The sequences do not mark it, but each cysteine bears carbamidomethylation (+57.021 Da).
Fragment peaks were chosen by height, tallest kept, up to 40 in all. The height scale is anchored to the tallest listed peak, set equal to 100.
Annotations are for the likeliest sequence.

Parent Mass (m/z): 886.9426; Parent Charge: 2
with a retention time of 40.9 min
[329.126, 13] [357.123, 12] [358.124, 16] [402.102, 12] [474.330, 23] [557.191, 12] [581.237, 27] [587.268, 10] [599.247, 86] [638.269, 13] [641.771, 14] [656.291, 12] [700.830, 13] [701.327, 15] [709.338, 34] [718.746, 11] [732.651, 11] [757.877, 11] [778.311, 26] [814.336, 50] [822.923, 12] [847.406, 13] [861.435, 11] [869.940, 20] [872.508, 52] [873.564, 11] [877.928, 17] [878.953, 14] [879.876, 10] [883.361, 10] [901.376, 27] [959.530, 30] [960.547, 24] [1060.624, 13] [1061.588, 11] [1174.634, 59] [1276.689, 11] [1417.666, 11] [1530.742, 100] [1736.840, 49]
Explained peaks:
329.126 → int LY[Phospho]-CO
357.123 → int LY[Phospho]
474.330 → y4
581.237 → b4-H2O
599.247 → b4
638.269 → b5-H2O
700.830 → y13-NH3 2+
701.327 → y13-NH3 2+ isotope
709.338 → y13 2+
814.336 → b7
872.508 → y8
877.928 → precursor-H2O 2+
883.361 → b8-H2O
901.376 → b8
959.530 → y9
1174.634 → y12
1417.666 → y13
1530.742 → y14
Matches: {"ELLY[Phospho]GGTSPTAETILK": "90%"}
Formula: C76H126N17O29P | Calculated mass: 1771.8645 Da | Precursor error: +3.5 ppm | Matched intensity: 64% | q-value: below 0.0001 | Source protein: Double-stranded RNA-binding protein Staufen homolog 1 (STAU1, O95793) | Residues: 458-473 | Species: Homo sapiens

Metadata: Organism(s): Homo sapiens. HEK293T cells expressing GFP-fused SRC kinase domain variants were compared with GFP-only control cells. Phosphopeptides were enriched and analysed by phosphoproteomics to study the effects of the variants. Sample conditions: strain: HEK293T; material: cell lysate; extract: TiO2 phosphopeptide enrichment. Digest: trypsin.